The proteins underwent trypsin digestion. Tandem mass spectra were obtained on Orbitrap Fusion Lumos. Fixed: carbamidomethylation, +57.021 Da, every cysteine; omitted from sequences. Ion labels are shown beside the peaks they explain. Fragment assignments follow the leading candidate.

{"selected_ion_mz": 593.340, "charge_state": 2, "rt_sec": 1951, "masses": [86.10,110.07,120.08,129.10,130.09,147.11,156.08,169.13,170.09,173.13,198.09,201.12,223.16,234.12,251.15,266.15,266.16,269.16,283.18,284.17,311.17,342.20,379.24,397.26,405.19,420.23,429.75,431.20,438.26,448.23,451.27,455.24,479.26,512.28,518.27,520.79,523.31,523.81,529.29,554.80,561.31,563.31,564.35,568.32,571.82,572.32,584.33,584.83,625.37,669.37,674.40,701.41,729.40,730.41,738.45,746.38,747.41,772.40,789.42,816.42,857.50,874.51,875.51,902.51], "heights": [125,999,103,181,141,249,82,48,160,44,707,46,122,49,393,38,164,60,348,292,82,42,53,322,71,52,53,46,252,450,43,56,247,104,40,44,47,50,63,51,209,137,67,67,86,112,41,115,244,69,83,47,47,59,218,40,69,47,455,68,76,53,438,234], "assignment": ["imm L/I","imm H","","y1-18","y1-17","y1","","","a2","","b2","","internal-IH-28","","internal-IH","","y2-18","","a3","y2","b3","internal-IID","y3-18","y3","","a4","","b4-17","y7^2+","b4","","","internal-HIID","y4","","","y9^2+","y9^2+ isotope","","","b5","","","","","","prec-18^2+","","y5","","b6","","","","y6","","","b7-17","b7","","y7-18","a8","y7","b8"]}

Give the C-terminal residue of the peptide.
K, lysine.

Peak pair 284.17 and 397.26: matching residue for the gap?
The difference is 113.09, which corresponds to leucine or isoleucine (L/I), residue mass 113.08.

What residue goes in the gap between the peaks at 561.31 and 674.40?
Spacing 113.09 -> leucine or isoleucine (L/I), residue mass 113.08.

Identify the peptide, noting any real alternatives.
(+26)-NGIHIIDLHK
P(correct): 90%
Runners-up: none in contention

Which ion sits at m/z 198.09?
m/z 198.09 = b2; the first 2 residues (NG), charge 1+.

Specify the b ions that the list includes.
b2, b3, b4, b5, b6, b7 and b8.

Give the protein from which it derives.
Small ribosomal subunit protein uS2 (rpsB, A0A2G9IGJ8), residues 36 to 45.

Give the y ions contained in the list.
y1, y2, y3, y4, y5, y6, y7 and y9.